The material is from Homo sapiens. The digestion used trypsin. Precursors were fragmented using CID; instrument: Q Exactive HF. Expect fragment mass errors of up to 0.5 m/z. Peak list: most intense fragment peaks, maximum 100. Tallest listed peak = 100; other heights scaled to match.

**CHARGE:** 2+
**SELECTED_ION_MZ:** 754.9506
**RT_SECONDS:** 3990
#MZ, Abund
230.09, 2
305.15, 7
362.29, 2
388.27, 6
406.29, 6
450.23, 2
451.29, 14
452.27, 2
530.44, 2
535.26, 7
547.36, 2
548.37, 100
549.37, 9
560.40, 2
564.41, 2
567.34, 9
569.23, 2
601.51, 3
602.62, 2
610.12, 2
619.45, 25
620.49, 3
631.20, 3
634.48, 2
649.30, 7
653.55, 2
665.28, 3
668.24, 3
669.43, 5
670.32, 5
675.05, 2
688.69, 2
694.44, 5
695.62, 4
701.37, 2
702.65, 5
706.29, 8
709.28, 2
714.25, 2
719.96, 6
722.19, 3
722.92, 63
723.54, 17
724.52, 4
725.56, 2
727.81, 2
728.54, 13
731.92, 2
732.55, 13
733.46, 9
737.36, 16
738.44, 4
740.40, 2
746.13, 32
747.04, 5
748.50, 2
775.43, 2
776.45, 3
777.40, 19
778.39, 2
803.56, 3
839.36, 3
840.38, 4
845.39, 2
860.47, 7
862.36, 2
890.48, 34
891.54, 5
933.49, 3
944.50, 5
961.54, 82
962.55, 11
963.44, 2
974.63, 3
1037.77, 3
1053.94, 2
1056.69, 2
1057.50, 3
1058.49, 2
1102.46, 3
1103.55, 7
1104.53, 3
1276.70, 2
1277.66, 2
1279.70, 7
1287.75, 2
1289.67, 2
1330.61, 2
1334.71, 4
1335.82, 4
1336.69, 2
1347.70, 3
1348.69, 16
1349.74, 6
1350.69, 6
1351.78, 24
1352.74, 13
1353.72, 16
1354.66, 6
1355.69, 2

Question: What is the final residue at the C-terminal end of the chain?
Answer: K, lysine.

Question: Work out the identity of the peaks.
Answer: y1 +K[+304.2071] (451.29) | y2 +P (548.37) | y3 +A (619.45) | y4 +L (732.55) | y5 +A (803.56) | y6 +G (860.47) | y7 +N (974.63) | y8 +E (1103.55) | b1 +[+304.2071]-T (406.29) | b2 +E (535.26) | b3 +N (649.30) | b4 +G (706.29) | b5 +A (777.40) | b6 +L (890.48) | b7 +A (961.54) | y2-H2O (530.44) | b7-NH3 (944.50) | a7 (933.49) | precursor-H2O^2 (746.13) | y1 M+1 (452.27) | y2 M+1 (549.37) | y3 M+1 (620.49) | b5 M+1 (778.39) | b6 M+1 (891.54) | b7 M+1 (962.55) | y8 M+1 (1104.53)

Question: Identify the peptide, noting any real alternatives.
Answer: [+304.2071]-TENGALAPK[+304.2071]
Reliability: confident

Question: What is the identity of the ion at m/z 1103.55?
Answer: The peak at m/z 1103.55 belongs to y8, i.e. the last 8 residues (ENGALAPK), charge 1+.